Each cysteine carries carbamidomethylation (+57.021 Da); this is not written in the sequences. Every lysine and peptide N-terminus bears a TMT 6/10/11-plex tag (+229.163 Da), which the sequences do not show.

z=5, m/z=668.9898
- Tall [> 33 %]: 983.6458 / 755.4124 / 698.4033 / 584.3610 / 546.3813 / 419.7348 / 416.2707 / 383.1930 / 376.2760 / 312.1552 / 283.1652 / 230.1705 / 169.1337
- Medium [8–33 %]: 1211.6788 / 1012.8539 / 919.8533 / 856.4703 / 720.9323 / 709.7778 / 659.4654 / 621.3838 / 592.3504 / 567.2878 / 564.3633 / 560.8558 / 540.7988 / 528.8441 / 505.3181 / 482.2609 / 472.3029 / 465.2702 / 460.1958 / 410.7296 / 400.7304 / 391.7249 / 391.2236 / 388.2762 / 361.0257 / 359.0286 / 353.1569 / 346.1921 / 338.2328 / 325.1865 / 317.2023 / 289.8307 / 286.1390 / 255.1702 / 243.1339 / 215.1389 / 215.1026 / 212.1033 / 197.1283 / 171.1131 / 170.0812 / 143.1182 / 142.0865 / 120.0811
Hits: {"SVPANTGLELPVDAVVTLSQHPNIIGLK": "90%"}
PTMs: only the fixed ones; Molecular formula: C145[13C]8H256N36[15N]2O44; Mass error: -1.4 ppm; Explained intensity: 64%; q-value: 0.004; Observed mass: 3339.913 Da
Peak labels: 143.1182 int(GL-CO); 169.1337 int(VP-CO); 171.1131 int(GL); 197.1283 int(VP); 212.1033 int(PN); 215.1026 int(VD); 215.1389 int(TL); 230.1705 whole tag; 243.1339 int(LE); 286.1390 int(VDA); 312.1552 int(PVD); 317.2023 b1; 325.1865 int(PNI); 353.1569 int(SQH); 376.2760 y1; 383.1930 int(PVDA); 388.2762 a2; 416.2707 b2; 482.2609 int(PVDAV); 546.3813 y3; 560.8558 y8 2+; 584.3610 b4; 659.4654 y4; 698.4033 b5; 856.4703 b7; 919.8533 y24 3+; 983.6458 y7; 1211.6788 b10

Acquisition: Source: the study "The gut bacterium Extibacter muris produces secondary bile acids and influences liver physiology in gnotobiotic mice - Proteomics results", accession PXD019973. The sample under study is from Mus musculus. Recorded for this sample: material: liver. Peptides were generated by digestion with trypsin. Instrument used: Q Exactive HF.